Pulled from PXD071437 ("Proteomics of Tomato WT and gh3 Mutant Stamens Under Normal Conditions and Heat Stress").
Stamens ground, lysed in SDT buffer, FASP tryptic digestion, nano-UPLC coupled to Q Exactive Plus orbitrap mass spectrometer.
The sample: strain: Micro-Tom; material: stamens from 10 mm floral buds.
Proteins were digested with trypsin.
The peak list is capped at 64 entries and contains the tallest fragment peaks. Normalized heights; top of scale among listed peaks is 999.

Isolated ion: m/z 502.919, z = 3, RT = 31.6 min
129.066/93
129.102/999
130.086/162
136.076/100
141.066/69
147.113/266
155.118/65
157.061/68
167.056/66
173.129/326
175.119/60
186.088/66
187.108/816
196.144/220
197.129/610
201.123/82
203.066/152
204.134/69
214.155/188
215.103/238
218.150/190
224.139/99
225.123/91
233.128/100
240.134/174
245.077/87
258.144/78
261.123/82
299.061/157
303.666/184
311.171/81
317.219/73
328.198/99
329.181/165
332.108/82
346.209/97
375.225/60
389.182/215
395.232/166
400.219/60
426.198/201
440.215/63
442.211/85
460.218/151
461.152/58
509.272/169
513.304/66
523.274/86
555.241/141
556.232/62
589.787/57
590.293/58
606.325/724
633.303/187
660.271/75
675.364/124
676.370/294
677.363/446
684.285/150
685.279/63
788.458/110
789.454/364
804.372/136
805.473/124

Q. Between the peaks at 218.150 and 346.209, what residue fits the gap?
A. Delta = 128.059; match: glutamine (Q) (residue mass 128.059).

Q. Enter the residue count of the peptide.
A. The peptide has 13 residues.

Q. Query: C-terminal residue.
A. K = lysine.

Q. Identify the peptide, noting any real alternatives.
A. QLSDEEKAPYQAK
Probability: 0.99

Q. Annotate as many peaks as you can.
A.
147.113 y1+
218.150 y2+
346.209 y3+
509.272 y4+
606.325 y5+
303.666 y5++
677.363 y6+
589.787 y10++
633.303 y11++
329.181 b3+
129.102 y1-H2O+
130.086 y1-NH3+
201.123 y2-NH3+
328.198 y3-H2O+
523.274 y9-H2O++
224.139 b2-H2O+
225.123 b2-NH3+
311.171 b3-H2O+
426.198 b4-H2O+
555.241 b5-H2O+
684.285 b6-H2O+
442.211 b8-H2O++
214.155 a2+
332.108 internal SDE
389.182 internal PYQ
460.218 internal APYQ
461.152 internal SDEE
136.076 immonium Y
590.293 y10++ isotope

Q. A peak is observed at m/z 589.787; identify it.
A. The peak at m/z 589.787 belongs to y10++, i.e. the last 10 residues (DEEKAPYQAK), charge 2+.

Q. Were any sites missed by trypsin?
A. Cleavage did not occur after K7; the total is 1.

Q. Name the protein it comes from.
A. HMG box domain-containing protein (LOC101257131, A0A3Q7F661), residues 77 to 89.